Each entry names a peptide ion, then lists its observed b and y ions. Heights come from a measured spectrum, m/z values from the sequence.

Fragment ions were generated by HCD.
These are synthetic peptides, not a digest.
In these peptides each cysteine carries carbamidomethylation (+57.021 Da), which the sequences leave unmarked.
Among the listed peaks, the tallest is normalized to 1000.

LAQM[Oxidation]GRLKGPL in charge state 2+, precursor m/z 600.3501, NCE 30
- 132.102/120 y1+
- 185.128/160 b2+
- 229.155/960 y2+
- 286.176/1000 y3+
- 313.187/400 b3+
- 414.271/200 y4+
- 444.260/240 y8++
- 457.766/160 b8++
- 460.222/160 b4+
- 486.276/200 b9++
- 527.355/80 y5+
- 534.803/400 b10++
- 543.808/400 y10++
- 683.456/80 y6+
- 740.478/560 y7+
- 786.429/280 b7+
- 887.513/480 y8+
- 914.524/960 b8+
- 971.545/360 b9+

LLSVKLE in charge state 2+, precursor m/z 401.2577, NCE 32
- 148.060/60 y1+
- 227.175/330 b2+
- 261.145/100 y2+
- 314.207/30 b3+
- 389.239/1000 y3+
- 488.308/160 y4+
- 541.371/170 b5+
- 575.340/820 y5+
- 688.424/210 y6+

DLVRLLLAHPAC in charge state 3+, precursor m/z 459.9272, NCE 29
- 179.048/230 y1+
- 229.118/150 b2+
- 242.648/70 b4++
- 250.086/50 y2+
- 299.190/40 b5++
- 334.663/30 y6++
- 347.138/580 y3+
- 355.732/20 b6++
- 484.197/60 y4+
- 484.288/170 b4+
- 516.322/80 b9++
- 525.797/120 y9++
- 555.234/200 y5+
- 564.848/10 b10++
- 575.332/1000 y10++
- 597.372/310 b5+
- 600.367/50 b11++
- 631.874/30 y11++
- 668.318/330 y6+
- 710.456/160 b6+
- 781.403/30 y7+
- 823.540/10 b7+
- 894.577/60 b8+
- 1031.636/20 b9+

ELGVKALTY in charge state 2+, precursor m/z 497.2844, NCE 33
- 182.081/1000 y1+
- 243.134/90 b2+
- 283.129/400 y2+
- 300.155/60 b3+
- 356.224/210 b7++
- 399.224/30 b4+
- 527.319/20 b5+
- 595.345/250 y5+
- 598.356/60 b6+
- 694.413/110 y6+
- 711.440/80 b7+
- 751.435/280 y7+
- 812.488/40 b8+
- 864.519/20 y8+

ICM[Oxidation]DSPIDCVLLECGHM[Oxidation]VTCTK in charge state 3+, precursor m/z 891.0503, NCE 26
- 147.113/56 y1+
- 274.122/859 b2+
- 408.191/85 y3+
- 421.157/141 b3+
- 509.239/113 y4+
- 536.184/113 b4+
- 619.752/56 y10++
- 623.216/169 b5+
- 732.836/85 y12++
- 862.385/85 y14++
- 892.402/1000 y7+
- 919.899/197 y15++
- 1024.967/930 y17++
- 1068.483/310 y18++
- 1109.454/155 y9+
- 1125.997/423 y19++
- 1199.514/563 y20++
- 1207.479/56 b10+
- 1238.496/127 y10+
- 1351.580/127 y11+
- 1464.664/99 y12+

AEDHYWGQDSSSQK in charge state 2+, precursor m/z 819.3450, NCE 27
- 147.113/182 y1+
- 362.203/91 y3+
- 449.235/91 y4+
- 453.173/545 b4+
- 536.267/364 y5+
- 616.236/818 b5+
- 651.294/182 y6+
- 661.792/455 y11++
- 719.305/545 y12++
- 802.315/455 b6+
- 836.374/727 y8+
- 987.396/91 b8+
- 1022.454/1000 y9+
- 1102.422/273 b9+
- 1185.517/545 y10+

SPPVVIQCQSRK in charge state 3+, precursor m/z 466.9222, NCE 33
- 147.113/40 y1+
- 185.092/360 b2+
- 282.145/30 b3+
- 303.214/20 y2+
- 339.671/30 y5++
- 381.213/20 b4+
- 390.246/90 y3+
- 403.701/70 y6++
- 460.243/160 y7++
- 480.282/30 b5+
- 509.777/390 y8++
- 518.305/110 y4+
- 559.311/210 y9++
- 607.837/1000 y10++
- 656.364/40 y11++
- 678.335/320 y5+
- 806.394/440 y6+
- 919.478/420 y7+
- 1018.546/380 y8+
- 1117.615/60 y9+

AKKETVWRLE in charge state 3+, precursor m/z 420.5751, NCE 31
- 148.060/90 y1+
- 200.139/30 b2+
- 261.145/10 y2+
- 279.666/20 b5++
- 302.166/30 y4++
- 328.234/10 b3+
- 329.200/30 b6++
- 417.246/190 y3+
- 457.277/50 b4+
- 500.290/40 b8++
- 530.793/100 y8++
- 558.325/60 b5+
- 594.840/90 y9++
- 603.325/1000 y4+
- 657.393/20 b6+
- 702.393/120 y5+
- 803.441/50 y6+
- 932.484/40 y7+
- 1060.579/10 y8+